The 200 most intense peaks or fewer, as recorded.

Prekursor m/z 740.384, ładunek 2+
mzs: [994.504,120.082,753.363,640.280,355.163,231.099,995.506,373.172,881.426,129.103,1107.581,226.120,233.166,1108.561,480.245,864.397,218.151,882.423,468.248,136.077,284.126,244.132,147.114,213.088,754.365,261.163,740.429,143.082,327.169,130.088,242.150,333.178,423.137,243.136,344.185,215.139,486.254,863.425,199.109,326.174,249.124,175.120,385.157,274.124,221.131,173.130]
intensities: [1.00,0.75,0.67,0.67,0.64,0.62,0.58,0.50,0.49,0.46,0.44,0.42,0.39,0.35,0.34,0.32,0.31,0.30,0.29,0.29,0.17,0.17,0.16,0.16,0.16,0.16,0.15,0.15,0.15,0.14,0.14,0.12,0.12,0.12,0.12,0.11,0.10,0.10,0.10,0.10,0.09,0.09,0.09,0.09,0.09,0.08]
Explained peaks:
m/z 147.11: y1 +K
m/z 218.15: y2 +A
m/z 333.18: y3 +D
m/z 480.25: y4 +F
m/z 640.28: y5 +C(+57.02)
m/z 753.36: y6 +L
m/z 881.43: y7 +Q
m/z 994.50: y8 +L
m/z 1107.58: y9 +I
m/z 143.08: b2 +AA
m/z 244.13: b3 +T
m/z 373.17: b4 +E
m/z 486.25: b5 +I
m/z 129.10: y1-H2O
m/z 130.09: y1-NH3
m/z 863.43: y7-H2O
m/z 864.40: y7-NH3
m/z 226.12: b3-H2O
m/z 355.16: b4-H2O
m/z 468.25: b5-H2O
m/z 213.09: internal TE-H2O
m/z 215.14: internal EI-CO
m/z 231.10: internal TE
m/z 242.15: internal LQ
m/z 243.14: internal EI
m/z 274.12: internal LC(+57.02)
m/z 326.17: internal TEI-H2O
m/z 344.19: internal TEI
m/z 423.14: internal C(+57.02)FD
m/z 120.08: immonium F
m/z 754.37: y6 isotope
m/z 882.42: y7 isotope
m/z 995.51: y8 isotope
Candidate: AATEILQLC(+57.02)FDAK
Probability: 99%
Could also be: -
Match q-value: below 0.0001
Precursor neutral mass: 1478.753 Da
Order taken from the database: none

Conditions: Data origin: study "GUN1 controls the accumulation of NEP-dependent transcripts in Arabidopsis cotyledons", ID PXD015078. Sample source (organism): Arabidopsis thaliana. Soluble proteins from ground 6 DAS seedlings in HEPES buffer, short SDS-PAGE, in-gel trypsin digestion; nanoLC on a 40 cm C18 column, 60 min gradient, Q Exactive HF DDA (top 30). Recorded for this sample: strain: Col-0; genotype: wild type; material: seedlings (cotyledons); treatment: lincomycin; time: 6 days after sowing; extract: soluble protein fraction. Digestion enzyme: trypsin.